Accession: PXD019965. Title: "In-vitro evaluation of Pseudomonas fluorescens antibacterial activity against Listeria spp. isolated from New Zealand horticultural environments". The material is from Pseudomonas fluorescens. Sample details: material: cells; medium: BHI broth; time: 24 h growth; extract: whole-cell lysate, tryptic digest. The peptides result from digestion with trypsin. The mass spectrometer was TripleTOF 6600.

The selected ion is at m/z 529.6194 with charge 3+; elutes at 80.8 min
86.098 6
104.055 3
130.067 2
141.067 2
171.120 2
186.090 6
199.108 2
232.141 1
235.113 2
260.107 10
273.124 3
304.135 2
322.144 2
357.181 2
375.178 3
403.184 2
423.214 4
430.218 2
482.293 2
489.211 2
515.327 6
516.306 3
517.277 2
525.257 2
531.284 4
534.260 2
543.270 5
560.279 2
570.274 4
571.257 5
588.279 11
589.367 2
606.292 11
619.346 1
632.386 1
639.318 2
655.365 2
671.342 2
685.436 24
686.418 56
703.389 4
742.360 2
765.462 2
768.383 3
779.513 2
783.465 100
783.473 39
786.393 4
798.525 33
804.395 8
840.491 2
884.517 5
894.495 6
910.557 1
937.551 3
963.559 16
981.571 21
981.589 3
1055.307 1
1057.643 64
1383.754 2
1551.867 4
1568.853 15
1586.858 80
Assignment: ANSFSVPTPPLDTLK
Match probability: 90%
Theoretical neutral mass: 1585.8352 Da; Error: +0.8 ppm; Explained intensity: 54%; Bonds covered: 7 of 14; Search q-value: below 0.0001; Protein's organism: Pseudomonas fluorescens; Stretches of unproven order: A1-N2, F4-V6, L11-K15
Assigned peaks:
| m/z | ion |
|---|---|
| 589.367 | y(5) |
| 686.418 | y(6) |
| 783.465 | y(7) |
| 884.517 | y(8) |
| 981.571 | y(9) |
| 186.090 | b(2) |
| 273.124 | b(3) |
| 606.292 | b(6) |
| 804.395 | b(8) |
| 765.462 | y(7)-H2O |
| 963.559 | y(9)-H2O |
| 1383.754 | y(13)-H2O |
| 489.211 | b(5)-H2O |
| 588.279 | b(6)-H2O |
| 786.393 | b(8)-H2O |
| 1586.858 | precursor |
| 199.108 | int(PT) |
| 322.144 | int(SFS) |
| 86.098 | imm L/I |